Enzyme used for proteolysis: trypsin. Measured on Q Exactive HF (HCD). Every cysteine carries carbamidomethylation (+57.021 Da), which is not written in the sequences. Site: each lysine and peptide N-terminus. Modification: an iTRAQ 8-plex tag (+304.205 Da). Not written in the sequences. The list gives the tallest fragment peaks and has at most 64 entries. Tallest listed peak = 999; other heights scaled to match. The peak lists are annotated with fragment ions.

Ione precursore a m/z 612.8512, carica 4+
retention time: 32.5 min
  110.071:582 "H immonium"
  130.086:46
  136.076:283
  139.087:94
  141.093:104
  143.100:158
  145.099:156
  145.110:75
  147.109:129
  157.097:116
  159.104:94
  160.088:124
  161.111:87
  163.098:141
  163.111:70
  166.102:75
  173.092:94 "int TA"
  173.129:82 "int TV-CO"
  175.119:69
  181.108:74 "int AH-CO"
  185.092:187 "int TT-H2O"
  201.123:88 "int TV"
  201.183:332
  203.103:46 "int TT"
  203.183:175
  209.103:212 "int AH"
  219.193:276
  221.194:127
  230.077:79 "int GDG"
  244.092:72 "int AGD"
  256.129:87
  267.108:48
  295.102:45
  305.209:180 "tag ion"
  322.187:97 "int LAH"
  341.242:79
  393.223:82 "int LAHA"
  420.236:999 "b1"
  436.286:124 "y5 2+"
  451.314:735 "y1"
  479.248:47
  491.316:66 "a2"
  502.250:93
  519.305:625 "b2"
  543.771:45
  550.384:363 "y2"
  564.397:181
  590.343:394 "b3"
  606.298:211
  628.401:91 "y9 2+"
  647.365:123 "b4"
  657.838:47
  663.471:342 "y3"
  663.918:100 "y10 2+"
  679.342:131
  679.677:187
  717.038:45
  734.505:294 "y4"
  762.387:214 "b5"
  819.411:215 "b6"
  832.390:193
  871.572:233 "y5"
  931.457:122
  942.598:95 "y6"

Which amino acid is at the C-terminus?
Lysine, symbol K.

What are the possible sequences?
1) DVAGDGTTTATVLAHAIVK: almost certain, 99%